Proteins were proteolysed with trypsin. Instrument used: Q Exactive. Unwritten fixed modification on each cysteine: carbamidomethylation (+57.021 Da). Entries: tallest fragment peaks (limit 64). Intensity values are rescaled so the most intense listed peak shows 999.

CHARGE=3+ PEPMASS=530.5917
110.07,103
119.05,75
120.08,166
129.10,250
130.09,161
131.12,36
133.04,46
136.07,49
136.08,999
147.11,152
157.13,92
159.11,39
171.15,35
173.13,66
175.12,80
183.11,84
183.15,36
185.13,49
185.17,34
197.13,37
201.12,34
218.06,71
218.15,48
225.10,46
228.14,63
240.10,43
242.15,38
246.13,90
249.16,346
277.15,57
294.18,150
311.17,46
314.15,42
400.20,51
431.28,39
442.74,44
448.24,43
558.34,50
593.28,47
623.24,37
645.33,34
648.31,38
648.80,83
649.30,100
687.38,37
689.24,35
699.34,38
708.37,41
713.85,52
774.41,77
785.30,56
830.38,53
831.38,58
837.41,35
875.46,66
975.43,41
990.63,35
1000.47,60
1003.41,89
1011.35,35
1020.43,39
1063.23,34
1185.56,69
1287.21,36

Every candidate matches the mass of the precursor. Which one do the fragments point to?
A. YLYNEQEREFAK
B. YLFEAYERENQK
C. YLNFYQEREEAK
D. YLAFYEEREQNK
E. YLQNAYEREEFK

YLQNAYEREEFK, option E. Match counts for b and y ions: 5 for A, 3 for B, 4 for C, 3 for D and 10 for E.

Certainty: 0.99
Annotation:
- 147.11: y1
- 294.18: y2
- 708.37: y5
- 837.41: y6
- 1000.47: y7
- 1185.56: y9
- 593.28: y9^2
- 713.85: y11^2
- 277.15: b2
- 648.80: b10^2
- 129.10: y1-18
- 130.09: y1-17
- 648.31: y10-18^2
- 249.16: a2
- 242.15: int LQ
- 314.15: int QNA
- 120.08: imm(F)
- 136.08: imm(Y)
- 649.30: b10^2 isotope